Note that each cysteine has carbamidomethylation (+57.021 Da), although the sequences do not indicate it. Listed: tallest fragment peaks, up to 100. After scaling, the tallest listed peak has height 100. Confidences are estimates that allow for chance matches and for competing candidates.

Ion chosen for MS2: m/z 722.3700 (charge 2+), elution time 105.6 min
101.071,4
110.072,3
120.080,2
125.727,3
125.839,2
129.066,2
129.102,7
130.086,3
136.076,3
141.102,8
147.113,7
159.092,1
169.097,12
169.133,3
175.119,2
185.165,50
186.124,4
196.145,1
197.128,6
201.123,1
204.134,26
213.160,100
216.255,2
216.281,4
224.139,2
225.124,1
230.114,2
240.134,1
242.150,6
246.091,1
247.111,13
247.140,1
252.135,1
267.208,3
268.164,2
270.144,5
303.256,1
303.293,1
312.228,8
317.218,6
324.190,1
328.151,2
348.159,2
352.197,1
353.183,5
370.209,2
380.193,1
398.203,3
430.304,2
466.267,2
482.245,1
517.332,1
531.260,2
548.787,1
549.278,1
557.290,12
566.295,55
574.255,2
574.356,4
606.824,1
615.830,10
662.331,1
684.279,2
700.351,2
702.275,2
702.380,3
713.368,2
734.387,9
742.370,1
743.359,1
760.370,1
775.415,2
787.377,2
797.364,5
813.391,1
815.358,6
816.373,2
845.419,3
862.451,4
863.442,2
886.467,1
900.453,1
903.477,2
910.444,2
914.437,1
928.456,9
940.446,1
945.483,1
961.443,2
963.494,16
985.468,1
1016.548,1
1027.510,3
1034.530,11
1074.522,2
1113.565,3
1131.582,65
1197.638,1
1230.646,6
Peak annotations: 101.07 a1; 224.14 b2-H2O; 225.12 b2-NH3; 242.15 b2; 247.11 y2; 348.16 y3; 352.20 b3-H2O; 353.18 b3-NH3; 370.21 b3; 466.27 b4-NH3; 548.79 b9 2+; 574.26 y5; 713.37 precursor-H2O 2+; 813.39 y7-NH3; 961.44 y8; 1074.52 y9; 1197.64 b10
Leading candidate: QIQLMQKPETPM
Posterior probability: 0.90
Modifications: none; Formula: C62H106N16O19S2; Calculated mass: 1442.7262 Da; Error: -0.5 ppm; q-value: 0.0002; Measured neutral mass: 1442.725 Da; Residues whose order the peaks leave open: Q1-I2, M5-K7, P8-E9, P11-M12
Likely interfering peptide: LVVPATQCGSLIGK (2+), giving 147.11 y1; 204.13 y2; 213.16 b2; 312.23 b3; 317.22 y3; 430.30 y4; 517.33 y5; 574.36 y6; 734.39 y7; 862.45 y8; 963.49 y9; 1034.53 y10; 1131.58 y11; 1230.65 y12

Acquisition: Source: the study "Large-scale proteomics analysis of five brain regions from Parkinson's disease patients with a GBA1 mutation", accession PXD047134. The origin of the sample is Homo sapiens. Recorded for this sample: material: brain tissue; clinical group: idiopathic Parkinson's disease. The protein sample was treated with trypsin for digestion. MS instrument: Q Exactive HF | fragmentation: HCD.